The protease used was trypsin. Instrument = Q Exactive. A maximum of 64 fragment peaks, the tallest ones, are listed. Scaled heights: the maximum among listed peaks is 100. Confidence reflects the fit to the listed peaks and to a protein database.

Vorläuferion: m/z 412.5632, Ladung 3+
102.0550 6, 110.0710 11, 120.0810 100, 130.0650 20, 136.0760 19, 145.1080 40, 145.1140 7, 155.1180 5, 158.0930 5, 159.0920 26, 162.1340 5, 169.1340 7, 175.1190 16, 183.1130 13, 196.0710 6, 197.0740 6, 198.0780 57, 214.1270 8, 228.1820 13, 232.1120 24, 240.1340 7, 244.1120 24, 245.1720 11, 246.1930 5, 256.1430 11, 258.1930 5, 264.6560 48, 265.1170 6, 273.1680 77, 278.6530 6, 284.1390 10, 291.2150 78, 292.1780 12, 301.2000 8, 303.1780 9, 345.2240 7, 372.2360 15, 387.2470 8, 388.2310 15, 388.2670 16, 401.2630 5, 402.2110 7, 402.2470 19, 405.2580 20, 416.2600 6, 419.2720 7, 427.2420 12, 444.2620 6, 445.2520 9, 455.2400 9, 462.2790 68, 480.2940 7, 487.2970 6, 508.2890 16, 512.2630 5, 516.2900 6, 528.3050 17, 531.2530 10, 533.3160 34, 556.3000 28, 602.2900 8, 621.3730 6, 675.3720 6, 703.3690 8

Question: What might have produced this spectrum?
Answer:
#1 [iTRAQ4plex]-QPWFAGNK[iTRAQ4plex] | high, 99%

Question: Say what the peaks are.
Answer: imm(F) (120.0810) | intact tag (145.1080) | imm(W) (159.0920) | a1 (245.1720) | int(PW-CO) (256.1430) | b1 (273.1680) | int(PW) (284.1390) | y1 (291.2150) | y2-H2O (387.2470) | y2-NH3 (388.2310) | y2 (405.2580) | y3-NH3 (445.2520) | y3 (462.2790) | y4-NH3 (516.2900) | a3 (528.3050) | y4 (533.3160) | b3 (556.3000) | a4 (675.3720) | b4 (703.3690)

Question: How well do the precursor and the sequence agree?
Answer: The deviation from the calculated m/z of 412.5640 is -2.0 ppm.

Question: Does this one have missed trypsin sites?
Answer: No missed cleavages.

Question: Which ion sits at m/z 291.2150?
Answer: At m/z 291.2150: y1, corresponding to the last residue (K), charge 1+.